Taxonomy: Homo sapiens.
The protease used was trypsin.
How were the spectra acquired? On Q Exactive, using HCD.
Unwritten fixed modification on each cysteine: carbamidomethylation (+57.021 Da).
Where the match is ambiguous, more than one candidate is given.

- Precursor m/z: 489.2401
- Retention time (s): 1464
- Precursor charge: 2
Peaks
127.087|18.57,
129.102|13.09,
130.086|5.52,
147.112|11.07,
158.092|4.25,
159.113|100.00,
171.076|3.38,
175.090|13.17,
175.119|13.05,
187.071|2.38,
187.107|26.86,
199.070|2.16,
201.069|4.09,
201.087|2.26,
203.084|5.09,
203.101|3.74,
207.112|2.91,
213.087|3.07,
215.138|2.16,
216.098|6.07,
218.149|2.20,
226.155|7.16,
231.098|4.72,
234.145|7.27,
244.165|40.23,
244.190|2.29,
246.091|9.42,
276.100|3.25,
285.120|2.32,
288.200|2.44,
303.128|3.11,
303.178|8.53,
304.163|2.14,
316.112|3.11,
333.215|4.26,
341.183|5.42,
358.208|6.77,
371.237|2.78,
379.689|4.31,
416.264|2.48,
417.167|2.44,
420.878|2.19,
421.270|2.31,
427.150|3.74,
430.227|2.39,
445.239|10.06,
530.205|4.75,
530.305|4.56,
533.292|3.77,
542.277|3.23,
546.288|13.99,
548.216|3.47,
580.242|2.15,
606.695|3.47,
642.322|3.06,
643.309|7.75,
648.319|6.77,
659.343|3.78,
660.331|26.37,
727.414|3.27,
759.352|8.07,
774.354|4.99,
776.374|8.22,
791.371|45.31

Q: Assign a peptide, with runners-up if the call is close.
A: SVMNTSNPK (0.99)

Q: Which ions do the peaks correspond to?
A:
y1-18 129.102
y1-17 130.086
y1 147.112
a2 159.113
b2 187.107
NT internal 216.098
y2-18 226.155
y2 244.165
MN internal 246.091
NTS-18 internal 285.120
NTS internal 303.128
y3-17 341.183
y3 358.208
y4 445.239
y5 546.288
y6-18 642.322
y6-17 643.309
y6 660.331
y7 791.371
Likely co-fragmented peptide: AMQDAEVSK (2+), giving b2 203.084, y2 234.145, y3 333.215, y5 533.292, y6 648.319, y7 776.374